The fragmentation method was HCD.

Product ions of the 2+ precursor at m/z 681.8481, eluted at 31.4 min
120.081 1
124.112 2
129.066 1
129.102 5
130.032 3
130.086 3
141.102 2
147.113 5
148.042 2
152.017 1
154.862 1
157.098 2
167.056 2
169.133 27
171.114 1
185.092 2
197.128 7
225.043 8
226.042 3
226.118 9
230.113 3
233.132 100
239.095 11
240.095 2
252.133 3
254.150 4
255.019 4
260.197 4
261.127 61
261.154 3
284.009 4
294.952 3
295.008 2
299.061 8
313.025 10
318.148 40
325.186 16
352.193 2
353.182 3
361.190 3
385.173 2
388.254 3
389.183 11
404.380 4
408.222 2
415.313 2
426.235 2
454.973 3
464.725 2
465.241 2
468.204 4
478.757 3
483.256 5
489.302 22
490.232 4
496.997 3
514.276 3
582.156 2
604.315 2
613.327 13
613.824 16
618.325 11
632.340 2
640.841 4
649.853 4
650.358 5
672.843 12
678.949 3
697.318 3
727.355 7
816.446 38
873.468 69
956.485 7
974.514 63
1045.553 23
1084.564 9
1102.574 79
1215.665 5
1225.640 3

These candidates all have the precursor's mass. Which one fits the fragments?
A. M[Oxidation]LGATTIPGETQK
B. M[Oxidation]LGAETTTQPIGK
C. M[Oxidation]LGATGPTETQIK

Pick C, M[Oxidation]LGATGPTETQIK.

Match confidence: high
What each peak is: 129.066 is int. GA, 129.102 is y(1)-H2O, 130.086 is y(1)-NH3, 147.113 is y(1), 171.114 is int. LG, 197.128 is b(2)-CH4SO, 230.113 is int. TQ, 233.132 is a(2), 254.150 is b(3)-CH4SO, 260.197 is y(2), 261.127 is b(2), 318.148 is b(3), 325.186 is b(4)-CH4SO, 361.190 is a(4), 385.173 is int. GPTE, 388.254 is y(3), 389.183 is b(4), 426.235 is b(5)-CH4SO, 478.757 is y(9)-H2O 2+, 483.256 is b(6)-CH4SO, 489.302 is y(4), 490.232 is b(5), 514.276 is y(10)-H2O 2+, 649.853 is precursor-CH4SO 2+, 650.358 is precursor-CH4SO 2+ isotope, 672.843 is precursor-H2O 2+, 816.446 is y(7), 873.468 is y(8), 974.514 is y(9), 1045.553 is y(10), 1084.564 is y(11)-H2O, 1102.574 is y(11), 1215.665 is y(12)